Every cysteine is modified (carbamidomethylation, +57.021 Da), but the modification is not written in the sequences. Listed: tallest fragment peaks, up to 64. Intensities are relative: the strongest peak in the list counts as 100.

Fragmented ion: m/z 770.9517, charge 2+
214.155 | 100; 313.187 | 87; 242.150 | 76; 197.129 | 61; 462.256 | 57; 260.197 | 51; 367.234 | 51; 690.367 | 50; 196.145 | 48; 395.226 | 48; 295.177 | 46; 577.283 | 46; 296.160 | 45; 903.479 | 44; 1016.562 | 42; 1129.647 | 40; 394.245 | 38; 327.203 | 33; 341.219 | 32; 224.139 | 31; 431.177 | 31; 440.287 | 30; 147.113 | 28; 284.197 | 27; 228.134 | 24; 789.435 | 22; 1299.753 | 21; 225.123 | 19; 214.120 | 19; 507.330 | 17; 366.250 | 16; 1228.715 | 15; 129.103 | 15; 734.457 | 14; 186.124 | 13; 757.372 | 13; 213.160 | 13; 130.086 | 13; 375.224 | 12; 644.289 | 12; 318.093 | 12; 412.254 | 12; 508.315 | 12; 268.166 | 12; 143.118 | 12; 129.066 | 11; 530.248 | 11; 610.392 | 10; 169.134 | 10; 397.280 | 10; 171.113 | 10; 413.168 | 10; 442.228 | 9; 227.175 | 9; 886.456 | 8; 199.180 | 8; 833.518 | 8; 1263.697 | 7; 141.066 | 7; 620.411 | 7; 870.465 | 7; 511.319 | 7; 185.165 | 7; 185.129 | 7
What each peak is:
a2	214.155
b3	313.187
b2	242.150
y4	462.256
y2	260.197
y6	690.367
b3-H2O	295.177
y5	577.283
b3-NH3	296.160
y8	903.479
y9	1016.562
y10	1129.647
b4-H2O	394.245
internal-LNV	327.203
internal-LLN	341.219
b2-H2O	224.139
internal-LDSD	431.177
internal-VLLN	440.287
y1	147.113
internal-LAV	284.197
internal-LN	228.134
y7	789.435
y12	1299.753
b2-NH3	225.123
internal-NV	214.120
b5-H2O	507.330
y11	1228.715
y1-H2O	129.103
b7-H2O	734.457
internal-NV-CO	186.124
internal-VL	213.160
y1-NH3	130.086
y3	375.224
internal-DSD	318.093
b4	412.254
b5-NH3	508.315
internal-AV-CO	143.118
internal-LAVL	397.280
internal-AV	171.113
internal-NVLD	442.228
internal-LL	227.175
y8-NH3	886.456
internal-LL-CO	199.180
b8-H2O	833.518
b12-H2O	1263.697
b6-H2O	620.411
internal-VL-CO	185.165
internal-LA	185.129
Leading candidate: QLAVLLNVLDSDIK - 99%
Formula: C69H121N17O22
Calculated monoisotopic mass: 1539.8872 Da
Mass error: +1.1 ppm
Share of listed intensity explained: 79%
Backbone bonds with an ion: 12 of 13
Precursor neutral mass: 1539.889 Da
Order not shown by the fragments: Q1-L2

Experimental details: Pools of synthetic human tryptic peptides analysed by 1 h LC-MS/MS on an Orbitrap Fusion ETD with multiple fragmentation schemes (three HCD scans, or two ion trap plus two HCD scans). Experimental condition: run type: standard. Peptides were fragmented with HCD. The peptides are synthetic standards.